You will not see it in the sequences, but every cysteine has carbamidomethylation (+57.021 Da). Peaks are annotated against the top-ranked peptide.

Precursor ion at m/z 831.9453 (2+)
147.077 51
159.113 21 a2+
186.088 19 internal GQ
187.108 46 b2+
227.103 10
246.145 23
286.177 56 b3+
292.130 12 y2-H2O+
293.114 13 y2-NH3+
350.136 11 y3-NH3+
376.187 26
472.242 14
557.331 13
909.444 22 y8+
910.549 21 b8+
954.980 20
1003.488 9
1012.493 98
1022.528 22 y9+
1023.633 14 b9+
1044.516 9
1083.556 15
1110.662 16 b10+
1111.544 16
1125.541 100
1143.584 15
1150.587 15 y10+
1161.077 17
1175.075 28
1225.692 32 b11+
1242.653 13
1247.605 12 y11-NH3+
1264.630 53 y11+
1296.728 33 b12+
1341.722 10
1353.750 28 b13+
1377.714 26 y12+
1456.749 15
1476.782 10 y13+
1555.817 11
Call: SVVINQLRLSDAGQY - 99%
Mods: none; Elemental formula: C72H119N21O24; Calculated monoisotopic mass: 1661.8737 Da; Error: +1.4 ppm; Backbone bonds with an ion: 12 of 14; From protein: Polymeric immunoglobulin receptor (PIGR, P01833)

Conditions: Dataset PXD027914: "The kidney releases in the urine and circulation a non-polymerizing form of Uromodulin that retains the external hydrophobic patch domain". The analysed material came from Homo sapiens. Experimental condition: method: Orbitrap Fusion Lumos, chymotrypsin digest, EThcD. Protein digestion was performed with chymotrypsin. For these spectra the fragmentation method was HCD.